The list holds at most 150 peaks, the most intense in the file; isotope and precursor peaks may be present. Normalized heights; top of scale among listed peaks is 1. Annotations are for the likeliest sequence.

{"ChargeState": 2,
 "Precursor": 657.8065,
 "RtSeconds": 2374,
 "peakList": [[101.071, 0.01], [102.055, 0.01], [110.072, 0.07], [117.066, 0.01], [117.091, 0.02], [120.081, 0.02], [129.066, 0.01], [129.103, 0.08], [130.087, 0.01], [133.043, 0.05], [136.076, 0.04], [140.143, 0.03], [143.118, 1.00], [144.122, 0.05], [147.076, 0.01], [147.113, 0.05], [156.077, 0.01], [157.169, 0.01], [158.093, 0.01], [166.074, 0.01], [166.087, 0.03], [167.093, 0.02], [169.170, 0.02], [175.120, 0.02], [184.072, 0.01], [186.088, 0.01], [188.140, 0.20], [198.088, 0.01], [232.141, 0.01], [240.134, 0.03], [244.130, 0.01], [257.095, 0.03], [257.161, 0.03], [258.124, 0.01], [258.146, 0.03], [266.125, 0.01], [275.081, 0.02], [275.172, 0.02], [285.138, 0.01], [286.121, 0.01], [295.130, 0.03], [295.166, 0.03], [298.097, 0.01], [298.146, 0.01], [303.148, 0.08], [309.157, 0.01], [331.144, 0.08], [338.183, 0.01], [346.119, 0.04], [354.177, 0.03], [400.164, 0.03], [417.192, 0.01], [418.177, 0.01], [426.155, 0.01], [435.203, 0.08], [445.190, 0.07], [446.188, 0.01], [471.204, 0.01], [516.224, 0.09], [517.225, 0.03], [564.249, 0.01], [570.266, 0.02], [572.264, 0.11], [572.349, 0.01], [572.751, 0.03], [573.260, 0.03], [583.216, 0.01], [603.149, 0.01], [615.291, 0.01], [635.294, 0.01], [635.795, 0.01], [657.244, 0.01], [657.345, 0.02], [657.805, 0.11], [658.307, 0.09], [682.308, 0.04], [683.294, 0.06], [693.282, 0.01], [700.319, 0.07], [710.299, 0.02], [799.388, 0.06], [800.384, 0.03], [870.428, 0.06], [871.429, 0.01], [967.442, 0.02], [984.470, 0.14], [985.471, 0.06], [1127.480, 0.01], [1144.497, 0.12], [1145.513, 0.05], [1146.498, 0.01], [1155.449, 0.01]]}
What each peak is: 147.113 [y1 +K]; 275.172 [y2 +Q]; 435.203 [y3 +C(cam)]; 572.264 [y4 +H]; 700.319 [y5 +Q]; 799.388 [y6 +V]; 870.428 [y7 +A]; 984.470 [y8 +N]; 1144.497 [y9 +C(cam)]; 572.751 [y9++]; 331.144 [b2 +(cam)-LC(cam)]; 445.190 [b3 +N]; 516.224 [b4 +A]; 615.291 [b5 +V]; 129.103 [y1-H2O]; 130.087 [y1-NH3]; 257.161 [y2-H2O]; 258.146 [y2-NH3]; 418.177 [y3-NH3]; 683.294 [y5-NH3]; 967.442 [y8-NH3]; 1127.480 [y9-NH3]; 143.118 [a1]; 303.148 [a2]; 417.192 [a3]; 657.805 [precursor++]; 158.093 [int NA-CO]; 186.088 [int NA]; 266.125 [int QH]; 275.081 [int C(cam)N]; 298.097 [int HC(cam)]; 346.119 [int C(cam)NA]; 426.155 [int QHC(cam)]; 101.071 [immonium Q]; 110.072 [immonium H]; 133.043 [immonium C(cam)]; 144.122 [a1 isotope]; 517.225 [b4 isotope]; 658.307 [precursor++ isotope]; 800.384 [y6 isotope]; 871.429 [y7 isotope]; 985.471 [y8 isotope]
Best match: (cam)-LC(cam)NAVQHC(cam)QK
Confidence: 90%
Mods: carbamidomethylation on the N-terminus, carbamidomethylation on C2 and carbamidomethylation on C8
Theoretical neutral mass: 1313.5969 Da
Bond coverage: 9 of 9
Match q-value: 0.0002
Source protein: Proactivator polypeptide-like 1 (PSAPL1, Q6NUJ1)
Residues the ladder does not order: none

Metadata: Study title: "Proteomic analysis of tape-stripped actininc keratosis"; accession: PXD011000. The sample was obtained from Homo sapiens. Conditions of this sample: material: skin stratum corneum (tape strip); clinical group: normal skin. Digestion was done with trypsin. Fragmentation was carried out by HCD, with Q Exactive as the instrument.